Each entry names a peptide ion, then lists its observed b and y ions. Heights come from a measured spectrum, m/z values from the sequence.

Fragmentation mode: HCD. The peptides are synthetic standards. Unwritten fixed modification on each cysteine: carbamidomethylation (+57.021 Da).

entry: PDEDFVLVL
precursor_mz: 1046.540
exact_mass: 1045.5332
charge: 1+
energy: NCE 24
ms2:
  342.130: 11.0  # b(3)
  457.157: 19.0  # b(4)
  590.391: 1.0  # y(5)
  604.225: 27.0  # b(5)
  703.293: 70.0  # b(6)
  816.377: 100.0  # b(7)
  915.446: 95.0  # b(8)

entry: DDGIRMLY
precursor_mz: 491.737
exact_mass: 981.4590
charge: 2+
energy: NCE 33
ms2:
  182.081: 95.0  # y(1)
  231.061: 33.0  # b(2)
  279.138: 7.0  # b(5)++
  288.083: 15.0  # b(3)
  295.165: 14.0  # y(2)
  557.268: 47.0  # b(5)
  582.307: 58.0  # y(4)
  688.308: 53.0  # b(6)
  695.391: 31.0  # y(5)
  752.412: 100.0  # y(6)
  801.392: 42.0  # b(7)
  867.439: 12.0  # y(7)

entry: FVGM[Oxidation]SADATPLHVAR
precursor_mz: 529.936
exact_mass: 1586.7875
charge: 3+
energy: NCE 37
ms2:
  175.119: 11.0  # y(1)
  241.645: 12.0  # y(4)++
  246.156: 13.0  # y(2)
  247.144: 13.0  # b(2)
  298.187: 2.0  # y(5)++
  304.166: 11.0  # b(3)
  345.224: 18.0  # y(3)
  346.714: 21.0  # y(6)++
  397.238: 5.0  # y(7)++
  432.756: 2.0  # y(8)++
  451.201: 1.0  # b(4)
  482.283: 33.0  # y(4)
  490.270: 3.0  # y(9)++
  525.788: 3.0  # y(10)++
  569.304: 3.0  # y(11)++
  595.367: 11.0  # y(5)
  671.333: 2.0  # y(13)++
  692.420: 100.0  # y(6)
  724.297: 2.0  # b(7)
  793.468: 19.0  # y(7)
  864.505: 25.0  # y(8)
  979.532: 26.0  # y(9)
  1050.569: 9.0  # y(10)
  1137.601: 17.0  # y(11)